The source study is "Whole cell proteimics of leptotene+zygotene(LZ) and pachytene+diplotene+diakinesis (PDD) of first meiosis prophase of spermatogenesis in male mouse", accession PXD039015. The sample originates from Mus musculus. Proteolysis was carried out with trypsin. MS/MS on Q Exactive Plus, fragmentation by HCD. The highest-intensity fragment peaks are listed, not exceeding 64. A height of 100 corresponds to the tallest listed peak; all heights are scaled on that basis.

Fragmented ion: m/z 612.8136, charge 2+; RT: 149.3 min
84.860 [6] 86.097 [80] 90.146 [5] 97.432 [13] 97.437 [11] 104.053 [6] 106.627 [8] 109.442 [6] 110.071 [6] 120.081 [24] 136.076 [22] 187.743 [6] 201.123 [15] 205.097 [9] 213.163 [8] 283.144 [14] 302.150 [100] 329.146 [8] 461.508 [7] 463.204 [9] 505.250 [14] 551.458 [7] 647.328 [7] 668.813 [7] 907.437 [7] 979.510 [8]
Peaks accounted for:
y1 205.097
y2 302.150
b4 463.204
b6 647.328
internal PM[+15.9949]FL 505.250
immonium L/I 86.097
immonium M 104.053
immonium F 120.081
immonium Y 136.076
Best match: APM[+15.9949]FLAYIPW, 90%
Mods: oxidation on M3
Molecular formula: C62H85N11O13S
Explained intensity: 66%
Backbone bonds with an ion: 4 of 9
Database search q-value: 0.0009
From protein: Uncharacterized protein (4933427D06Rik, Q8CDD1)
Observed mass: 1223.613 Da